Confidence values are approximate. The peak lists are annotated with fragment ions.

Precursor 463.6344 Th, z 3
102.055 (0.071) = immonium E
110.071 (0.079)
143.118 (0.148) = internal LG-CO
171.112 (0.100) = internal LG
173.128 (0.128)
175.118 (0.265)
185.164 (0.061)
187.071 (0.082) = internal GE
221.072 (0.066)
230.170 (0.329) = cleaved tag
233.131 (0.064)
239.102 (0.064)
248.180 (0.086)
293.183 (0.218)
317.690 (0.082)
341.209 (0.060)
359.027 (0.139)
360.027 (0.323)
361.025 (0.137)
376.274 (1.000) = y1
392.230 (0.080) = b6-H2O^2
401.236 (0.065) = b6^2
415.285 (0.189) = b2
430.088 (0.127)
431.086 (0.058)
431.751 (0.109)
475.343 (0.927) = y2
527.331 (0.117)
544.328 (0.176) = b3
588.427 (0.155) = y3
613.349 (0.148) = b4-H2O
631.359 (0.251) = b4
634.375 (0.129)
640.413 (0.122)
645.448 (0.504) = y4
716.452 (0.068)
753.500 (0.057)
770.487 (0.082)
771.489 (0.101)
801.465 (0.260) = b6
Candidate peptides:
* K(tmt)GESLGLVK(tmt), probable, 90%
* (tmt)-KGESLGLVK(tmt), unlikely, 5%
The doubt is over which residue is modified.
Molecular formula: C57[13C]8H115N13[15N]2O17; Calculated mass: 1387.8804 Da; Share of listed intensity explained: 62%; Protein match: Pyruvate:ferredoxin oxidoreductase (nifJ, A0ABX6NC80); Taxon: Oceanidesulfovibrio marinus; Residues whose order the peaks leave open: K1-G2

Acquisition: Species sampled: Oceanidesulfovibrio marinus. The sample: run type: fraction series; strain: CS1; material: cells. Proteolytic enzyme: trypsin. For these measurements the instrument was Q Exactive Plus and fragmentation was done by HCD.